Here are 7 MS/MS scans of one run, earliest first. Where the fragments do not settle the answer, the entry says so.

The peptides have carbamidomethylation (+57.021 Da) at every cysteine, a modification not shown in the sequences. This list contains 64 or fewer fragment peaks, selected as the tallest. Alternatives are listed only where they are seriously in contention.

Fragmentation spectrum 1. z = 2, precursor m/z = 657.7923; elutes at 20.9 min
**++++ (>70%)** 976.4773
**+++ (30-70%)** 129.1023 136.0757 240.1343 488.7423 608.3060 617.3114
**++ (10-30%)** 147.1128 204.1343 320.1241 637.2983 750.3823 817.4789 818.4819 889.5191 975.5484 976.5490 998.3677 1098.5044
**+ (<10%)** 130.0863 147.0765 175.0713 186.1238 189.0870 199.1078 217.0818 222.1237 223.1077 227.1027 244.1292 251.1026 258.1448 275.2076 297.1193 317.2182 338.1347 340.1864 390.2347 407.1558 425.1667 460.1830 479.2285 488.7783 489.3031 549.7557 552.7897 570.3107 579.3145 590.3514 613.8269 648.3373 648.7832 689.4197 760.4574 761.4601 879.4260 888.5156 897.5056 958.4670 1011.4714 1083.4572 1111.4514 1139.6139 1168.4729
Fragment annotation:
mz,ion
129.1023,y1-H2O
130.0863,y1-NH3
147.1128,y1
186.1238,y2-H2O
189.0870,a2
204.1343,y2
217.0818,b2
317.2182,y3
549.7557,y10++
648.7832,precursor-H2O++
998.3677,b9
1011.4714,y9
1083.4572,a10
1098.5044,y10
1111.4514,b10
1168.4729,b11
Putative peptide: SESSNENVELGK, carrying a sodium ion in place of a proton (+21.982 Da) at an undetermined site
Probability correct: 0.40
Alternative assignments: other (0.60)

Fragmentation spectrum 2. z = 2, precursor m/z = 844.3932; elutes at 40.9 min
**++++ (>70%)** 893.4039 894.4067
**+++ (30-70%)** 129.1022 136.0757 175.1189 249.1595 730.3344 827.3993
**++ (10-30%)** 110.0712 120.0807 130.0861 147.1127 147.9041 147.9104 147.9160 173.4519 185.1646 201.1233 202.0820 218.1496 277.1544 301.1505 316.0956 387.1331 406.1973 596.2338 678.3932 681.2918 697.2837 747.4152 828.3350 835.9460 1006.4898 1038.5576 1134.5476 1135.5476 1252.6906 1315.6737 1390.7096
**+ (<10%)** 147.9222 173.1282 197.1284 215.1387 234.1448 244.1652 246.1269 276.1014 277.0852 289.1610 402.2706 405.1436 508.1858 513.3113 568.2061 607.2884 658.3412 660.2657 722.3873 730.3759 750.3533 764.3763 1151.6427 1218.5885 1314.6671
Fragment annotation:
mz,ion
129.1022,y1-H2O
130.0861,y1-NH3
136.0757,immonium Y
147.1127,y1
234.1448,y2
249.1595,a2
276.1014,int M[+15.9949]GA
277.1544,b2
405.1436,int EM[+15.9949]GA
406.1973,b3
596.2338,y5
660.2657,int PVTCSD
681.2918,b6
697.2837,y6
730.3759,b7-CH4SO
893.4039,y8
894.4067,y8 isotope
1006.4898,y9
1134.5476,y11
1135.5476,y11 isotope
Putative peptide: LYEM[+15.9949]GALPVTCSDSK as its M+1 isotope
Probability correct: 0.99
Monoisotopic mass: 1685.7641 Da
Explained intensity: 49%

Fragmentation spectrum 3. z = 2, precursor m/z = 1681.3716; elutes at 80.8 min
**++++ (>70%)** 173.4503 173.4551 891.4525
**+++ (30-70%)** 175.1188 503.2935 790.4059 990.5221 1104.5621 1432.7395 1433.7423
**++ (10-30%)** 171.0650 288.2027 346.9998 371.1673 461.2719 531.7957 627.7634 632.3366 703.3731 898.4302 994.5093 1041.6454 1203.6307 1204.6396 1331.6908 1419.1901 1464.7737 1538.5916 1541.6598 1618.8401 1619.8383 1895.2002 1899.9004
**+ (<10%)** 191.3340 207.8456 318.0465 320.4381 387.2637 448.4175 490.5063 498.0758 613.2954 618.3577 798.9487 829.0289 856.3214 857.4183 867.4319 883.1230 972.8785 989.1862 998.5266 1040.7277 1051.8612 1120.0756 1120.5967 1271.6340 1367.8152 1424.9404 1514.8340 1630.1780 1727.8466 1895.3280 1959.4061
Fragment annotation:
mz,ion
175.1188,y1
288.2027,y2
371.1673,int QNQ
503.2935,y4
632.3366,y5
703.3731,y6
790.4059,y7
867.4319,b9-H2O
891.4525,y8
990.5221,y9
998.5266,b10
1104.5621,y10
1203.6307,y11
1204.6396,y11 isotope
1331.6908,y12
1432.7395,y13
1433.7423,y13 isotope
1618.8401,y15
1619.8383,y15 isotope
Putative peptide: ASIGSVQNQLESTISNISVTQVNVTSAESQIR as its M+1 isotope
Probability correct: 0.90
Monoisotopic mass: 3359.7169 Da
Explained intensity: 46%

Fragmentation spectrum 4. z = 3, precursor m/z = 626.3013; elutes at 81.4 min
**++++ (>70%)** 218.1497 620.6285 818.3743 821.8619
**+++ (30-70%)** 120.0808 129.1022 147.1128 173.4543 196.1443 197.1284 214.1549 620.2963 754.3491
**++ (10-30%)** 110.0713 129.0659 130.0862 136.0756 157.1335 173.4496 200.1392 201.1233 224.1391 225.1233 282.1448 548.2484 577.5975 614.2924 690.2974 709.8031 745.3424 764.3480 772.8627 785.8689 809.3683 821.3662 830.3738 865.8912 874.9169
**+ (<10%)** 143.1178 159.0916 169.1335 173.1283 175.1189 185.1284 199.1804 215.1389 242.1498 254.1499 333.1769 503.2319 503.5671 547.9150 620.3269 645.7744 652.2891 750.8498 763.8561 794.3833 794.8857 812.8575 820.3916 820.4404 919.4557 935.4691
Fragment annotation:
mz,ion
120.0808,immonium F
129.0659,int GA
129.1022,y1-H2O
130.0862,y1-NH3
136.0756,immonium Y
147.1128,y1
200.1392,y2-H2O
201.1233,y2-NH3
214.1549,a2
218.1497,y2
224.1391,b2-H2O
225.1233,b2-NH3
242.1498,b2
282.1448,b3-NH3
333.1769,y3
620.2963,precursor-H2O+++
620.6285,precursor-NH3+++
745.3424,y13-H2O++
754.3491,y13++
809.3683,y15-H2O++
818.3743,y15++
874.9169,y16++
Putative peptide: QIGAPMVYGLSIFEDAK and a calcium ion in place of two protons (+37.947 Da), position not fixed by the fragments
Probability correct: 0.40
Alternative assignments: other (0.60)

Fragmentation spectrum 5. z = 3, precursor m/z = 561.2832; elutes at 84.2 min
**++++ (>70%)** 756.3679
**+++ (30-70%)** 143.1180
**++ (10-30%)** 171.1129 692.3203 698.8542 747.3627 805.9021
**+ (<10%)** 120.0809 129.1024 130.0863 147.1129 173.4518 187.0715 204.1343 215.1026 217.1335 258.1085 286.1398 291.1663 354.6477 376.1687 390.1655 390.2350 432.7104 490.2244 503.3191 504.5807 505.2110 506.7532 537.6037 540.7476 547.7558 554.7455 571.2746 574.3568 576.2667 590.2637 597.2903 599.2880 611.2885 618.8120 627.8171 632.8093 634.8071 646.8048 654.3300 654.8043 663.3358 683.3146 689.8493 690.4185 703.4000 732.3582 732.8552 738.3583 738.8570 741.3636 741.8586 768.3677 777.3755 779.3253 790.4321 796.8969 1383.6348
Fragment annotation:
mz,ion
129.1024,y1-H2O
130.0863,y1-NH3
143.1180,a2
147.1129,y1
171.1129,b2
187.0715,int DA
204.1343,y2
215.1026,int VD
258.1085,int DAA
286.1398,b3
291.1663,y3
390.2350,y4
503.3191,y5
504.5807,y15+++
537.6037,y16+++
571.2746,y11++
574.3568,y6
618.8120,y12-H2O++
627.8171,y12++
654.3300,y13-H2O++
663.3358,y13++
689.8493,y14-H2O++
698.8542,y14++
703.4000,y7
747.3627,y15-H2O++
756.3679,y15++
779.3253,b8
790.4321,y8
796.8969,y16-H2O++
805.9021,y16++
Putative peptide: AVDAALEAISEALVSGK with a calcium ion in place of two protons (+37.947 Da) (unlocalised)
Probability correct: 0.90

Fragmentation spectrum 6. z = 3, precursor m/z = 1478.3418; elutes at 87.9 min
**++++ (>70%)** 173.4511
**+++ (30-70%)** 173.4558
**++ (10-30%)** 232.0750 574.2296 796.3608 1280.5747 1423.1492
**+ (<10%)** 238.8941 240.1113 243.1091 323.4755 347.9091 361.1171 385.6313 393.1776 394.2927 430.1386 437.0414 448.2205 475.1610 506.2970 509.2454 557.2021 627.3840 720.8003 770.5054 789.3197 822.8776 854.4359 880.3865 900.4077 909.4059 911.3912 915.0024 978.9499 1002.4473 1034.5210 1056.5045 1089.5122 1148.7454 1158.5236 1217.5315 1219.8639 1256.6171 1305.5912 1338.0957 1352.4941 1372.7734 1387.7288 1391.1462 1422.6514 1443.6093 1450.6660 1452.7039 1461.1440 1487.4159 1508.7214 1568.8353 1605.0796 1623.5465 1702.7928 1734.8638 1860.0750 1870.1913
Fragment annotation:
mz,ion
232.0750,b2
361.1171,b3
475.1610,b4
509.2454,y4
557.2021,b5-NH3
574.2296,b5
789.3197,b7
796.3608,y7
911.3912,y8
1158.5236,y20++
1280.5747,y22++
1422.6514,y25++
1423.1492,y25++ isotope
Putative peptide: ACENVNTEISDELIGLNPFNQAMIDETM[+15.9949]KNLDGTENYGR as its M+1 isotope
Probability correct: 0.55
Alternative assignments: ACENVNTEISDELIGLN[+0.9840]PFNQAMIDETM[+15.9949]KNLDGTENYGR (0.25); ACENVNTEISDELIGLNPFNQAMIDETM[+15.9949]KN[+0.9840]LDGTENYGR (0.05); other (0.15)

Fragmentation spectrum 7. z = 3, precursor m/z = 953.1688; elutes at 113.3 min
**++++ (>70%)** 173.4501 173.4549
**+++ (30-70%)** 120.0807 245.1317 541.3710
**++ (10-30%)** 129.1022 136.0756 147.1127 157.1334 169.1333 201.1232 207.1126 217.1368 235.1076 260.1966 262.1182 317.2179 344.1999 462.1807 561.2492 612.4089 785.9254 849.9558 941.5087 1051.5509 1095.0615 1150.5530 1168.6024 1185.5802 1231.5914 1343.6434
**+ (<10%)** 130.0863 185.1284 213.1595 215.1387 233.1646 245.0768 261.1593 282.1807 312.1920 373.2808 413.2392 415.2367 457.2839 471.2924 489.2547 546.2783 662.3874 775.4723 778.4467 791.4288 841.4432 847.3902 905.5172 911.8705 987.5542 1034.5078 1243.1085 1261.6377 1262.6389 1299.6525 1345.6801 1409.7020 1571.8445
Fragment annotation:
mz,ion
129.1022,y1-H2O
130.0863,y1-NH3
136.0756,immonium Y
147.1127,y1
217.1368,a2
245.1317,b2
260.1966,y2
282.1807,int PAI
312.1920,int PTL
344.1999,b3
373.2808,y3
413.2392,int PTLT
415.2367,int VLMA
457.2839,b4
541.3710,y5
612.4089,y6
775.4723,y7
987.5542,y9-CH4SO
1051.5509,y9
Putative peptide: LMVLMAPTLTYTIDEIM[+15.9949]EYAPAILK as its M+1 isotope
Probability correct: 0.90
Monoisotopic mass: 2855.4774 Da
Explained intensity: 32%

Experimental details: The study covers Sulfurospirillum multivorans and Sulfurospirillum cavolei NBRC 109482. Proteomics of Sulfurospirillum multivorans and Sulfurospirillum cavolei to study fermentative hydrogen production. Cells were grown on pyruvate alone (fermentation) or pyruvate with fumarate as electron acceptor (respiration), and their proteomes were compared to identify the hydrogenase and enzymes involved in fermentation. Conditions of this sample: material: cells; extract: crude extract, short SDS gel cleanup. The protein sample was treated with trypsin for digestion. Which instrument and fragmentation? Orbitrap Fusion and HCD.